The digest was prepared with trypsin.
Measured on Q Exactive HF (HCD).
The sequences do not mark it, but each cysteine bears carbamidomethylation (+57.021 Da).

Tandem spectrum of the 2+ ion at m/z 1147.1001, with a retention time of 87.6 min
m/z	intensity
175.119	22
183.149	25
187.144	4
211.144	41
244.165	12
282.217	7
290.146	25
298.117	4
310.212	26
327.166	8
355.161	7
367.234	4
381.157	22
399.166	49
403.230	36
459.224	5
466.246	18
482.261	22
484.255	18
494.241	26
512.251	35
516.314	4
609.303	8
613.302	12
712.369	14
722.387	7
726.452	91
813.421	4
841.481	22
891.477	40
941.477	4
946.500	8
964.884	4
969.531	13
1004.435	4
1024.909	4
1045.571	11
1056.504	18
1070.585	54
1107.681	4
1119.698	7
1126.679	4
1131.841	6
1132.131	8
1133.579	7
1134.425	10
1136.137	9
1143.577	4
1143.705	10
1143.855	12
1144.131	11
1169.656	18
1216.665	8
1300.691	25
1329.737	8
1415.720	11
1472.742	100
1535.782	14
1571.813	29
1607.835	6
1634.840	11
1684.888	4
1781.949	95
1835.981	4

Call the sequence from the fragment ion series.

Precursor record: m/z 1147.1001 | charge 2+ | neutral mass 2292.186 Da.

y series, read from the C-terminus, beginning at water plus a proton (19.018):
y1 175.119: +156.101 = R
y2 290.146: +115.027 = D
y3 403.230: +113.084 = L/I
y4 516.314: +113.084 = L/I
y6 726.452: +210.138 = a gap that fits L/I + P (order open)
y7 841.481: +115.029 = D
y8 969.531: +128.050 = Q
y9 1070.585: +101.054 = T
y10 1169.656: +99.071 = V
y11 1300.691: +131.035 = M
y12 1415.720: +115.029 = D
y13 1472.742: +57.022 = G
y14 1571.813: +99.071 = V
y15 1684.888: +113.075 = L/I
y16 1781.949: +97.061 = P
Mass difference, last y ion to MH+: 511.24 = unidentified residues

b series, reading in from the N-terminus, initial value a proton (1.007):
b? 298.117: +297.110 = unidentified residues
b? 399.166: +101.049 = T
b? 512.251: +113.085 = L/I
b? 609.303: +97.052 = P
b? 722.387: +113.084 = L/I

What the steps support is <gap 297.110>TLPLVGDMVTQD<gap 210.138>LLDR; they leave the rest open. Leu and Ile weigh the same, so both are written L.

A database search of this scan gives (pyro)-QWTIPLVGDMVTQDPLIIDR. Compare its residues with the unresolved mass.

(pyro)-QW weighs 297.111, for the gap of 297.110.
PL weighs 210.137, for the gap of 210.138.
Calculated mass 2292.182 Da; observed 2292.186 Da.

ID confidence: near certain, 99%
Marked peaks: {"175.119": "y1", "183.149": "int IP-CO", "211.144": "int IP", "290.146": "y2", "298.117": "b2", "310.212": "int PLV", "367.234": "int PLVG", "381.157": "b3-H2O", "399.166": "b3", "403.230": "y3", "482.261": "int PLVGD", "484.255": "a4", "494.241": "b4-H2O", "512.251": "b4", "516.314": "y4", "609.303": "b5", "613.302": "int PLVGDM", "722.387": "b6", "726.452": "y6", "841.481": "y7", "891.477": "y16^2+", "969.531": "y8", "1070.585": "y9", "1169.656": "y10", "1300.691": "y11", "1415.720": "y12", "1472.742": "y13", "1571.813": "y14", "1684.888": "y15", "1781.949": "y16"}